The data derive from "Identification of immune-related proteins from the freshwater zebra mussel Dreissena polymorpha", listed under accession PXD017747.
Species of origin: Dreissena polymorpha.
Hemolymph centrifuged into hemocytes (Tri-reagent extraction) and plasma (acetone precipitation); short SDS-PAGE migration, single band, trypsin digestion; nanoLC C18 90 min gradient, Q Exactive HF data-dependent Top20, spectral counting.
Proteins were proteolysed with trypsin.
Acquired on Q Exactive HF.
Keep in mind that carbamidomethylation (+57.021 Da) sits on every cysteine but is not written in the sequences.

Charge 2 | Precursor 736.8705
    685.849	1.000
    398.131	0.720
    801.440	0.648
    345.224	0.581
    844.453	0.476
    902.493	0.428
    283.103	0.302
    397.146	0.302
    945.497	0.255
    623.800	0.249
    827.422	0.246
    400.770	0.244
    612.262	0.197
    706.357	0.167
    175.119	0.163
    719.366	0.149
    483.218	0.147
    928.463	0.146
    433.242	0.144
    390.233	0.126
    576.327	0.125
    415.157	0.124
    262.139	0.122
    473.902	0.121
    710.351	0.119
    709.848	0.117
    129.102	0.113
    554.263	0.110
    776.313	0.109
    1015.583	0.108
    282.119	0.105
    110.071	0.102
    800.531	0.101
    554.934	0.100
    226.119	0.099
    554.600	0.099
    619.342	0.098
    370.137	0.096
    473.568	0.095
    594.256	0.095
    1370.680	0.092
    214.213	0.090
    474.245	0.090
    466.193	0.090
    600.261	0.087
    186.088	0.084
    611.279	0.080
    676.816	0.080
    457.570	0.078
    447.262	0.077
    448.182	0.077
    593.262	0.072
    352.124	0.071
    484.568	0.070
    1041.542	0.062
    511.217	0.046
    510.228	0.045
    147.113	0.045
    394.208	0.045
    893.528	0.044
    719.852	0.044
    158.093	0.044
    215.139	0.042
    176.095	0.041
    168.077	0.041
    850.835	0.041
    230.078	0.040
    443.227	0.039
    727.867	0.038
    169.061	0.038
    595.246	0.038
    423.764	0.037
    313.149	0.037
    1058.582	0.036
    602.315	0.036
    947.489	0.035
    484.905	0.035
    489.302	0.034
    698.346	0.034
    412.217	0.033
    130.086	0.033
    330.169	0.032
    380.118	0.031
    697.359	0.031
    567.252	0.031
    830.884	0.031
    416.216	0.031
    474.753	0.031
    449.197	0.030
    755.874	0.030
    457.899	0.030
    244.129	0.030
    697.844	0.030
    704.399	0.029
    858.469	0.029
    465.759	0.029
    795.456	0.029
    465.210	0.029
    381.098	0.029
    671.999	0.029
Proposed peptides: unassigned
Neutral mass: 1471.726 Da